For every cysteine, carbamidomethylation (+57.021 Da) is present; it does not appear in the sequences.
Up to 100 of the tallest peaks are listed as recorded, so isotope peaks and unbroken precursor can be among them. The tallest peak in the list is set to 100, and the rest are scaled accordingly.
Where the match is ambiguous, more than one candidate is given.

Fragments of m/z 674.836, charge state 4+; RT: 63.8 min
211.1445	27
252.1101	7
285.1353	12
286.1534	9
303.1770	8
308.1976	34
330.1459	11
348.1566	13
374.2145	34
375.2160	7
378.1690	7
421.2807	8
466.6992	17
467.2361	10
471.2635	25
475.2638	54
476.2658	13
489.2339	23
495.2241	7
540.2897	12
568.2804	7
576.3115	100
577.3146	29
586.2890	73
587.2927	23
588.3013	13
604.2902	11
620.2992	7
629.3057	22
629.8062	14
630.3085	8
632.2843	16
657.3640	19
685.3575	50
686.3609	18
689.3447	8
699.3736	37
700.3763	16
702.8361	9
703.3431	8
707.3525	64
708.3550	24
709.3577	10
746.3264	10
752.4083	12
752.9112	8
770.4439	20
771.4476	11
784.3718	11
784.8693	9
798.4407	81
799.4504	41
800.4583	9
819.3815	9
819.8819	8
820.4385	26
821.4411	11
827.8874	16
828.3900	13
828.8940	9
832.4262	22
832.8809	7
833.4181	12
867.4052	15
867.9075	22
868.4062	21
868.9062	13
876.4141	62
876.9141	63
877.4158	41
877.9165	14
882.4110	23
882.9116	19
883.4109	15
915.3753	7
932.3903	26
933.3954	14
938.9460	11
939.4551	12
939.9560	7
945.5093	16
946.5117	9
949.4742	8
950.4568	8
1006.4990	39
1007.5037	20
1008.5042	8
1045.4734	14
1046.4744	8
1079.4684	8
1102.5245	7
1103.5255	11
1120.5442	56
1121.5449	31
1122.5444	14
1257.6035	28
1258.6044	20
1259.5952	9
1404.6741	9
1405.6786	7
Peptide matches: {"IPPIYDVFPSYFHNGEIMTTAQR": "99%"}
Elemental formula: C125H182N30O35S | Monoisotopic mass: 2695.3105 Da | Explained intensity: 85% | Species: Galleria mellonella | Neutral mass: 2695.315 Da | Order not fixed by the main ion series: I1-P2, Y5-D6, Q22-R23
Explained peaks:
y2	303.18
y3	374.21
y4	475.26
y5	576.31
y6	707.35
y7	820.44
y8	949.47
y9	1006.50
y10	1120.54
y11	1257.60
y11++	629.31
y12	1404.67
y12++	702.84
y13++	784.37
y14++	827.89
y15++	876.41
b2	211.14
b3	308.20
b4	421.28
b6	699.37
b7	798.44
b8	945.51
b16++	938.95
y2-NH3	286.15
y6-H2O	689.34
y10-H2O	1102.52
y10-NH3	1103.53
y11-H2O++	620.30
y14-NH3++	819.38
y15-H2O++	867.41
y15-NH3++	867.91
a7	770.44
internal HN	252.11
internal FH	285.14
internal PSY-H2O	330.15
internal PSY	348.16
internal YDV	378.17
internal PPIY	471.26
internal PIYD	489.23
internal FPSY	495.22
internal PPIYD	586.29
internal PIYDV	588.30
internal PSYFH	632.28
internal PPIYDV	685.36
internal PSYFHN	746.33
y3 M+1	375.22
y4 M+1	476.27
y5 M+1	577.31
internal PPIYD M+1	587.29
y11++ M+1	629.81
y11++ M+2	630.31
internal PPIYDV M+1	686.36
b6 M+1	700.38
y12++ M+1	703.34
y6 M+1	708.36
y6 M+2	709.36
a7 M+1	771.45
y13++ M+1	784.87
b7 M+1	799.45
b7 M+2	800.46
y14-NH3++ M+1	819.88
y7 M+1	821.44
y14++ M+1	828.39
y14++ M+2	828.89
y15-NH3++ M+1	868.41
y15-NH3++ M+2	868.91
y15++ M+1	876.91
y15++ M+2	877.42
y15++ M+3	877.92
b16++ M+1	939.46
b16++ M+2	939.96
b8 M+1	946.51
y9 M+1	1007.50
y9 M+2	1008.50
y10 M+1	1121.54
y10 M+2	1122.54
y11 M+1	1258.60
y12 M+1	1405.68

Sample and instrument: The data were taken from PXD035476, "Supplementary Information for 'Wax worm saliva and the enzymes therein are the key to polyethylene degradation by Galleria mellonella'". Sample species: Galleria mellonella. The study asks whether wax worm (Galleria mellonella larva) saliva and its enzymes oxidize and depolymerize polyethylene. Saliva proteins were profiled by shotgun proteomics, and fractions from size exclusion and ion exchange chromatography were analysed to narrow down candidate oxidases. The sample: material: saliva; time: larva; medium: beeswax. Digestion of the proteins employed trypsin. Spectrometer: Q Exactive HF.